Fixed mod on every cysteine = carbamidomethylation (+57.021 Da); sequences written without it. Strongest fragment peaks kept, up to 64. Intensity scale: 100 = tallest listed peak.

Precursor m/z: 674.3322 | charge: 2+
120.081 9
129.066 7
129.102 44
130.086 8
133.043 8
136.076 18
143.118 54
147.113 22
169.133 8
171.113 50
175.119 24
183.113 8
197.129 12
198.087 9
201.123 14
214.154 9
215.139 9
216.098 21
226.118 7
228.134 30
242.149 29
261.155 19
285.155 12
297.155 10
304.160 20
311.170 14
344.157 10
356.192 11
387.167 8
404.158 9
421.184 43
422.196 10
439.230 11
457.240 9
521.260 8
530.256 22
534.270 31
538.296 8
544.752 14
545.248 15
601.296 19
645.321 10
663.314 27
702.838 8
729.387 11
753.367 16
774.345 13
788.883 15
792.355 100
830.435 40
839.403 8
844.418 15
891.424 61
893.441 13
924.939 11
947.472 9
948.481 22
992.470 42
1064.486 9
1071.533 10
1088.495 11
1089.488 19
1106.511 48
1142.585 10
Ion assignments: 792.36: y6, 891.42: y7, 1106.51: y9, 129.10: y1-H2O, 421.18: y3, 992.47: y8, 534.27: y4, 242.15: b3, 663.31: y5, 147.11: y1, 216.10: int. NT, 1089.49: y9-NH3, 601.30: y10-H2O^2, 261.16: y2, 545.25: y9-NH3^2, 544.75: y9-H2O^2, 201.12: int. TV, 774.35: y6-H2O, 285.16: int. GIN, 1088.50: y9-H2O, 356.19: b4, 439.23: b5-H2O, 198.09: int. NT-H2O, 404.16: y3-NH3, 457.24: b5, 214.15: a3, 183.11: int. TV-H2O, 133.04: imm(C(cam)), 538.30: b6-H2O, 130.09: y1-NH3, 129.07: b2
Call: AGINTVEELCNK (99%)
Modifications: only the fixed ones | Molecular formula: C55H94N16O21S | Precursor error: -0.1 ppm | Bonds covered: 10 of 11 | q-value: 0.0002 | Order not shown by the fragments: A1-G2
Apparently also in the isolation window: VAGNTATDFANIDKAPEER, 3+, precursor 673.66. Ions: 171.11: b2, 175.12: y1, 228.13: b3, 304.16: y2, 530.26: y4, 729.39: y6, 844.42: y7, 1142.59: y10

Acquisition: The proteins had been digested by trypsin.